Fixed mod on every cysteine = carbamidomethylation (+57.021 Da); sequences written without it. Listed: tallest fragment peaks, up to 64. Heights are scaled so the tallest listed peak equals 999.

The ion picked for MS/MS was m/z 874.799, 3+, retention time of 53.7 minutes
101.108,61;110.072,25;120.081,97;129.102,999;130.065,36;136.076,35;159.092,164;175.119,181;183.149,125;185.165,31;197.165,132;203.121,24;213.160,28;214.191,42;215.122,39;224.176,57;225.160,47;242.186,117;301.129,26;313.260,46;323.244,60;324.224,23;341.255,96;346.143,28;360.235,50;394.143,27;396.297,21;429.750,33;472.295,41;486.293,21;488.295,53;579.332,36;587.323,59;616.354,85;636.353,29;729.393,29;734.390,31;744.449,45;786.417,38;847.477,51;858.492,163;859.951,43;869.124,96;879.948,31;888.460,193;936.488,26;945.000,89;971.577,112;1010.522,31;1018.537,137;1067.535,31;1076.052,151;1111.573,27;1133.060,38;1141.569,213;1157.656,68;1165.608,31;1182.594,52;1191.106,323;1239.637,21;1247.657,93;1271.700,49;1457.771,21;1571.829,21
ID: KIVMDFLGFNWNWINKQQGKR
Certainty: 0.99
PTMs: none; Chemical formula: C122H184N34O29S; From protein: Hypoxia-inducible factor 1-alpha inhibitor (HIF1AN, Q9NWT6); Location: 157-177; Protein's organism: Homo sapiens
Peak assignments: a1 101.108; imm(F) 120.081; imm(W) 159.092; y1 175.119; int(IV-28) 185.165; int(IV) 213.160; a2 214.191; b2-18 224.176; b2-17 225.160; b2 242.186; int(NW) 301.129; a3 313.260; b3-18 323.244; b3 341.255; int(VMD) 346.143; y3 360.235; int(MDF) 394.143; y7(2+) 429.750; b4 472.295; y8(2+) 486.293; y4 488.295; y9(2+) 579.332; b5 587.323; y5 616.354; y10(2+) 636.353; y11(2+) 729.393; b6 734.390; y6 744.449; y12(2+) 786.417; b7 847.477; y7 858.492; y13(2+) 859.951; p-17(3+) 869.124; y14-17(2+) 879.948; y14(2+) 888.460; y15-17(2+) 936.488; y15(2+) 945.000; y8 971.577; y16(2+) 1018.537; y17-17(2+) 1067.535; y17(2+) 1076.052; y18-17(2+) 1133.060; y18(2+) 1141.569; y9 1157.656; b10 1165.608; y19-17(2+) 1182.594; y19(2+) 1191.106; y20(2+) 1247.657; y10 1271.700; y11 1457.771; y12 1571.829

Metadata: The sample is from Homo sapiens. Recorded for this sample: strain: HEK293T; medium: DMEM with 10% fetal calf serum and 2 mM glutamine; method: Q Exactive, HCD, label-free. Protein digestion was performed with trypsin. The fragmentation method was HCD.